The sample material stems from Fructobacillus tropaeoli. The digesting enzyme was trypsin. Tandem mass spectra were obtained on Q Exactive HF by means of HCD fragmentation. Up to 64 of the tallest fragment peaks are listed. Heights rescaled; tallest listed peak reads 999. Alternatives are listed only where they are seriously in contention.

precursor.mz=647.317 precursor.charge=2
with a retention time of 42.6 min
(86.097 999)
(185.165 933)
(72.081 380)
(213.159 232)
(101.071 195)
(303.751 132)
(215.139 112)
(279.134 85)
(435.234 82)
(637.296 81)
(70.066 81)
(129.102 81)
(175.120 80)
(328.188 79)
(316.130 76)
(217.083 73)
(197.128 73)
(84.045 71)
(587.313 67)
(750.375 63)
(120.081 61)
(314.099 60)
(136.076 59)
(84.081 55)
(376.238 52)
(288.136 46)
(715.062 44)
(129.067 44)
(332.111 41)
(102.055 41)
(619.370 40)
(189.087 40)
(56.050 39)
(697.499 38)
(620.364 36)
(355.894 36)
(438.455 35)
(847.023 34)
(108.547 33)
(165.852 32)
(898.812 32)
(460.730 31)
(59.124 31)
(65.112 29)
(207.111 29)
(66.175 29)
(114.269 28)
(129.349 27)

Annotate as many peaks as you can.
70.066: Imm-P, 72.081: Imm-V, 86.097: Imm-L/I, 136.076: Imm-Y, 185.165: a2, 189.087: int(DT-CO), 213.159: b2, 217.083: int(DT), 279.134: y2, 314.099: int(DTD-H2O), 328.188: b3, 332.111: int(DTD), 435.234: y3, 637.296: y5, 750.375: y6

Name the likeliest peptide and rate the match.
LVDTDLSDRPY (98%)

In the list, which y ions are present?
y2, y3, y5 and y6.

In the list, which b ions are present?
b2 and b3.

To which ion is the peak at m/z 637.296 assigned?
Peak at m/z 637.296, assigned y5: the last 5 residues (SDRPY), charge 1+.

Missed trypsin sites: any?
The peptide contains none.